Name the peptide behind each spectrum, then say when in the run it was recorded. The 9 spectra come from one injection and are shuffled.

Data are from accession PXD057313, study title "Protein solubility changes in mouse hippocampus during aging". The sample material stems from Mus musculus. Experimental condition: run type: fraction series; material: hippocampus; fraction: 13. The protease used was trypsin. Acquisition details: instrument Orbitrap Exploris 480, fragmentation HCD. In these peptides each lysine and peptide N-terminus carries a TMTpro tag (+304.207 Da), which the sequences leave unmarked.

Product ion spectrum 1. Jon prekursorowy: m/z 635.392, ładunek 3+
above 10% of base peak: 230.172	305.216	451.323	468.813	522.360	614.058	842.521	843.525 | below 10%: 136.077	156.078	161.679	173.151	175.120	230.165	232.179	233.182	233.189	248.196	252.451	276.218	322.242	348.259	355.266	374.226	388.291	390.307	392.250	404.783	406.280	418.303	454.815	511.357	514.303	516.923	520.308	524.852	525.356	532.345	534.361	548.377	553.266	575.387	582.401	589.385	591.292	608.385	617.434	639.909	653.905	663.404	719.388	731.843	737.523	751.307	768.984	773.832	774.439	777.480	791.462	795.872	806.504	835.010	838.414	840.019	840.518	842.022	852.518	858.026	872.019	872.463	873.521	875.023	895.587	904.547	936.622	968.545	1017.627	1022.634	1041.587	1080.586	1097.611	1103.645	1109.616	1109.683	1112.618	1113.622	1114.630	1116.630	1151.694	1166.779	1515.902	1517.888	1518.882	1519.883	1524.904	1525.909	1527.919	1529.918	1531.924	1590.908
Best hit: KAQIQEM[Oxidation]K
Confidence: very high, 98%
Peak labels: cleaved tag at 305.216, b2(2+) at 404.783, y1 at 451.323, b3(2+) at 468.813, b4(2+) at 525.356, y2-64 at 534.361, b5(2+) at 589.385, parent-64(3+) at 614.058, b6(2+) at 653.905, y3-64 at 663.404, b1 at 737.523, y4-64 at 791.462, y5-64 at 904.547, b3 at 936.622, y5 at 968.545, y7-64 at 1103.645
Elution time: 57.0 minutes

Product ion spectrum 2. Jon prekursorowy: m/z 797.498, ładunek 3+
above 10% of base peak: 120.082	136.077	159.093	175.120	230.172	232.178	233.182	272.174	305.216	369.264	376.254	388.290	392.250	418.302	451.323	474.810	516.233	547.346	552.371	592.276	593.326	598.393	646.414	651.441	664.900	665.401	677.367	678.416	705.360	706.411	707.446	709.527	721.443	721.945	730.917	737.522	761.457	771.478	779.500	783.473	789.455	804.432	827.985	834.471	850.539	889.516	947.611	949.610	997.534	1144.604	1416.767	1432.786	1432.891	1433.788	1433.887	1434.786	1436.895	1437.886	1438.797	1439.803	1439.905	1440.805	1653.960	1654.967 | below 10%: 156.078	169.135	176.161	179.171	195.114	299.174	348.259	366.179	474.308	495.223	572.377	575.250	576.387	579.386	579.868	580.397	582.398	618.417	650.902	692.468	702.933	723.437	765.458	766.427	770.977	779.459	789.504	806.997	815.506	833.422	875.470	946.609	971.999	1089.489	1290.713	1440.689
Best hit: KPPPEGNIVAQVTK
Confidence: very high, 99%
Peak labels: internal-VAQ at 299.174, cleaved tag at 305.216, b1(2+) at 369.264, y1 at 451.323, internal-PPEGN at 495.223, y2 at 552.371, y8-18(2+) at 579.868, internal-PPPEGN at 592.276, y3 at 651.441, b7(2+) at 664.900, b7(2+) iso1 at 665.401, a1 at 709.527, b8(2+) at 721.443, b8(2+) iso1 at 721.945, b1 at 737.522, b9(2+) at 770.977, b9(2+) iso1 at 771.478, y4 at 779.500, y5 at 850.539, y6 at 949.610, y13 at 1653.960, y13 iso1 at 1654.967
Elution time: 89.2 minutes

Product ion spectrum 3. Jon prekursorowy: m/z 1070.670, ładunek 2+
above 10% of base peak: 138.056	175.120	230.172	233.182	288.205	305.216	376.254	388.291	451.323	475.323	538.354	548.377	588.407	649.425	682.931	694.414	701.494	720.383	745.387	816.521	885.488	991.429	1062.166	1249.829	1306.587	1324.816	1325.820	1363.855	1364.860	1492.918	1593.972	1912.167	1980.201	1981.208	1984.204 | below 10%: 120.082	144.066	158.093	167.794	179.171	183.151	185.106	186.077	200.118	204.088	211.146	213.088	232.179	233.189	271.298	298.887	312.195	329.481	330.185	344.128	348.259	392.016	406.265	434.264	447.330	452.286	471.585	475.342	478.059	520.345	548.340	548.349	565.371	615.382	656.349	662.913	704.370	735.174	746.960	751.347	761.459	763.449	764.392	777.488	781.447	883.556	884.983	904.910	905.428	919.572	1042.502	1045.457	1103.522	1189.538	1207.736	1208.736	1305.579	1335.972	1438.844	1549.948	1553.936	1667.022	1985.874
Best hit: AVLIDKDQTPK
Confidence: very high, 99%
Peak labels: cleaved tag at 305.216, a1 at 348.259, b1 at 376.254, a2 at 447.330, y1 at 451.323, b2 at 475.323, y2 at 548.377, b3 at 588.407, y3 at 649.425, y6(2+) at 662.913, b4 at 701.494, y4 at 777.488, b5 at 816.521, y6 at 1324.816, y6 iso1 at 1325.820, b7 at 1363.855
Elution time: 88.2 minutes

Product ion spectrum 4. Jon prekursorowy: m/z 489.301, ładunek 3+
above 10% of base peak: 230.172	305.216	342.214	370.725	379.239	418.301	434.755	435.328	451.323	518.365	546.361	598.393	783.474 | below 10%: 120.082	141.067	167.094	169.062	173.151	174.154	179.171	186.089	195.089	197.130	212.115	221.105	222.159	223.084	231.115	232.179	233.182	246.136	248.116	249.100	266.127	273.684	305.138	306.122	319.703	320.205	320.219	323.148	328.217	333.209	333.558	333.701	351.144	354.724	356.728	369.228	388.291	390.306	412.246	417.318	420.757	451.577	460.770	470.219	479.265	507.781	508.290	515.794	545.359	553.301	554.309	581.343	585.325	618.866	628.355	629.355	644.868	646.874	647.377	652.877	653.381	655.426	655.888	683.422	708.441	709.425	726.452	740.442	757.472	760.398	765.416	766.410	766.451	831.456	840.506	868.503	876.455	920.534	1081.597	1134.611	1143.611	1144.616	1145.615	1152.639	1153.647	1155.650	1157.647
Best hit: LQHGQFK
Confidence: very high, 99%
Peak labels: imm. F at 120.082, internal-HG-28 at 167.094, internal-GQ at 186.089, internal-HG at 195.089, internal-QH at 266.127, cleaved tag at 305.216, internal-QHG at 323.148, b3-18(2+) at 333.209, b3-17(2+) at 333.701, b3(2+) at 342.214, b4(2+) at 370.725, a1 at 390.306, b1 at 418.301, b5(2+) at 434.755, y1 at 451.323, y5(2+) at 460.770, internal-HGQF at 470.219, b6(2+) at 508.290, a2 at 518.365, b2 at 546.361, y2 at 598.393, a3 at 655.426, b3 at 683.422, y3-18 at 708.441, y3-17 at 709.425, y3 at 726.452, b4 at 740.442, y4-17 at 766.451, y4 at 783.474, a5 at 840.506, b5 at 868.503, y5 at 920.534
Elution time: 53.3 minutes

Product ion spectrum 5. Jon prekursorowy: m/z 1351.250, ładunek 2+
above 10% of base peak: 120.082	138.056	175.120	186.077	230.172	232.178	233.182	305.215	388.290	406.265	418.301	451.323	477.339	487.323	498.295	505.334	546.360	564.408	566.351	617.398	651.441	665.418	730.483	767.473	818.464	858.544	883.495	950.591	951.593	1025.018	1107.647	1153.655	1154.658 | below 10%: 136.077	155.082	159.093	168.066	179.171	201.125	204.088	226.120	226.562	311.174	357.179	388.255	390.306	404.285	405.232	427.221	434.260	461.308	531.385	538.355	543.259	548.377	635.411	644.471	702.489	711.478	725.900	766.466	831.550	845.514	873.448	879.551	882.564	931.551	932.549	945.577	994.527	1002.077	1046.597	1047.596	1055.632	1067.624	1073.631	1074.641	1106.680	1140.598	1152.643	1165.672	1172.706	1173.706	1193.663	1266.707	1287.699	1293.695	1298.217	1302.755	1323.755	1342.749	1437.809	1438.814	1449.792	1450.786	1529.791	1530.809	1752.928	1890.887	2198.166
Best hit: LQALQSQVEFLEQSMVDK
Confidence: very high, 99%
Peak labels: imm. F at 120.082, cleaved tag at 305.215, internal-QVE at 357.179, a1 at 390.306, b1 at 418.301, y1 at 451.323, b2 at 546.360, y2 at 566.351, b3 at 617.398, y3 at 665.418, a4 at 702.489, b4 at 730.483, b5 at 858.544, y5 at 883.495, b6 at 945.577, y6-17 at 994.527, b7-18 at 1055.632, b7 at 1073.631, y7 at 1140.598, b8 at 1172.706, b8 iso1 at 1173.706, parent-17(2+) at 1342.749, y10 at 1529.791
Elution time: 91.7 minutes

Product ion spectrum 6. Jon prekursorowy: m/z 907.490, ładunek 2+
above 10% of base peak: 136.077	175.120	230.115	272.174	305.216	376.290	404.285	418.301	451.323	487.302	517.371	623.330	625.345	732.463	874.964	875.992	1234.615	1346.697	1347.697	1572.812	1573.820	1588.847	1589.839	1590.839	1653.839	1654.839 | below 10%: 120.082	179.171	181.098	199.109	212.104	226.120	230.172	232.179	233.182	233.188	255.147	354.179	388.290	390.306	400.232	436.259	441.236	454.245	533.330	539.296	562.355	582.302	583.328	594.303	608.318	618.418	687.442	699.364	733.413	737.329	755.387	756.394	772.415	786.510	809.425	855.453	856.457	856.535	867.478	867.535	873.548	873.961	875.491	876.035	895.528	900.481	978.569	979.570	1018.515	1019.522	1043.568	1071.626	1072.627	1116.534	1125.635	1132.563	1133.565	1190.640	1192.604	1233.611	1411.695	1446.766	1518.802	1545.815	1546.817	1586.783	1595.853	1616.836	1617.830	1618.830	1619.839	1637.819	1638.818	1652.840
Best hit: VLTNYM[Oxidation]FPQQPR
Confidence: very high, 99%
Peak labels: imm. F at 120.082, imm. Y at 136.077, y1 at 175.120, y2-17 at 255.147, y2 at 272.174, cleaved tag at 305.216, a1 at 376.290, y3 at 400.232, b1 at 404.285, b2 at 517.371, y5-17 at 608.318, b3 at 618.418, y5 at 625.345, b4 at 732.463, y6-17 at 755.387, y6 at 772.415, y7-64 at 855.453, a5 at 867.535, parent-64(2+) at 875.491, b5 at 895.528, b6-64 at 978.569, y8-64 at 1018.515, y8-64 iso1 at 1019.522, b7-64 at 1125.635, y9-64 at 1132.563, y10-64 at 1233.611, y11-64 at 1346.697
Elution time: 90.4 minutes

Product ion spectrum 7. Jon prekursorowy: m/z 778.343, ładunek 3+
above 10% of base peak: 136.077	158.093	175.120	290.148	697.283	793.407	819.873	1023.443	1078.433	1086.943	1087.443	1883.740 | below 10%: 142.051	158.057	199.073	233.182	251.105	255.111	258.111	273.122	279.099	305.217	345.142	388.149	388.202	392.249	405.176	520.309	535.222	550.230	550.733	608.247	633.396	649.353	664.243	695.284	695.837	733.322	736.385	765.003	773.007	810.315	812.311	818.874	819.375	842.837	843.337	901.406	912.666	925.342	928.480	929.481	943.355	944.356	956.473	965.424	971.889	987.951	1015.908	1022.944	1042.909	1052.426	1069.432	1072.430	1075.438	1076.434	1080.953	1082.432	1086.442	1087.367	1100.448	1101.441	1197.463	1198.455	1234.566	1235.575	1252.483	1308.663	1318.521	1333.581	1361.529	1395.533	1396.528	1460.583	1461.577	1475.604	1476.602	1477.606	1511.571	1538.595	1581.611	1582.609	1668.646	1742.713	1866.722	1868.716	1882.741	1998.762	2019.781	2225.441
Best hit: SQESGYYDRMDYEDDR
Confidence: very high, 99%
Peak labels: imm. Y at 136.077, y1-17 at 158.093, y1 at 175.120, internal-YD-28 at 251.105, internal-QE at 258.111, y2-17 at 273.122, internal-YD at 279.099, y2 at 290.148, cleaved tag at 305.217, internal-QES at 345.142, y3-17 at 388.149, b1 at 392.249, y3 at 405.176, b2 at 520.309, y8(2+) at 550.230, b3 at 649.353, b9(2+) at 695.837, y5 at 697.283, b4 at 736.385, b5 at 793.407, y6 at 812.311, b11(2+) at 818.874, y13(2+) at 842.837, y7-18 at 925.342, a6 at 928.480, a6 iso1 at 929.481, y7 at 943.355, y7 iso1 at 944.356, b6 at 956.473, y8-17 at 1082.432, y9-17 at 1197.463, b8 at 1234.566, b8 iso1 at 1235.575
Elution time: 74.1 minutes

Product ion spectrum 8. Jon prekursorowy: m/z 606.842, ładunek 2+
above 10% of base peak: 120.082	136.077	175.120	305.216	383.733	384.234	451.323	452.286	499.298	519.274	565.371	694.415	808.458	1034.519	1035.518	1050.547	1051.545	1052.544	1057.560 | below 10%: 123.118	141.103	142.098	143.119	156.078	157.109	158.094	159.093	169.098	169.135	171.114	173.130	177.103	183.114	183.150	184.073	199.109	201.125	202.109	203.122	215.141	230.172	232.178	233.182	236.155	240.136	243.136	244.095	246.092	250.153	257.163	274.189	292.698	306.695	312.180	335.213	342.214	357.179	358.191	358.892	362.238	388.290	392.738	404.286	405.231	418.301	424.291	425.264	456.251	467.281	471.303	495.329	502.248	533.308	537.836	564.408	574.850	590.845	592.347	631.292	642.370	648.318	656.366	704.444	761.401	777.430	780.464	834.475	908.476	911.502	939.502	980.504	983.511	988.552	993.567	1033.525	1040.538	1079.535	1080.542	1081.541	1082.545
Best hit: FLENMVR
Confidence: very high, 99%
Peak labels: imm. F at 120.082, y1-18 at 157.109, y1-17 at 158.094, y1 at 175.120, y2-17 at 257.163, y2 at 274.189, cleaved tag at 305.216, internal-LEN at 357.179, y3 at 405.231, a1 at 424.291, b1 at 452.286, y4-17 at 502.248, y4 at 519.274, b2 at 565.371, y5-17 at 631.292, y5 at 648.318, b3 at 694.415, y6 at 761.401, a4 at 780.464, b4 at 808.458, a5 at 911.502, b5 at 939.502
Elution time: 90.9 minutes

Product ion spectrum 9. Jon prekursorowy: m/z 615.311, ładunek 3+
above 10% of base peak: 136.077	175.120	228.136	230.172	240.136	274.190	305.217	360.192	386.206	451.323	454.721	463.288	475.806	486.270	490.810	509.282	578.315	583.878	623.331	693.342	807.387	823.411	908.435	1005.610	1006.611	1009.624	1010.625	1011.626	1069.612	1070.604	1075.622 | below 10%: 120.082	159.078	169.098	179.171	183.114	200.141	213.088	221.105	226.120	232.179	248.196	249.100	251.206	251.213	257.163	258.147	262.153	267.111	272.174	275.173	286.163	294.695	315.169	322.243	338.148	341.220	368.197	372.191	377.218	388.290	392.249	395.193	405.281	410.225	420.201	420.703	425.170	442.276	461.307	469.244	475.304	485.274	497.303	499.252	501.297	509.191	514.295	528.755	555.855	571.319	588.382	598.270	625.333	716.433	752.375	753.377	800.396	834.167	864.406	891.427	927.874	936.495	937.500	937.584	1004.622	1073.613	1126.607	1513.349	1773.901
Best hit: SADDNTLAEHPDVR
Confidence: very high, 99%
Peak labels: y1 at 175.120, y2-17 at 257.163, y2 at 274.190, cleaved tag at 305.217, internal-AEH at 338.148, y3-17 at 372.191, b1 at 392.249, b2 at 463.288, y4-17 at 469.244, y4 at 486.270, b3 at 578.315, y5 at 623.331, b4 at 693.342, y6 at 752.375, b5 at 807.387, y7 at 823.411, b6 at 908.435, y8 at 936.495
Elution time: 44.4 minutes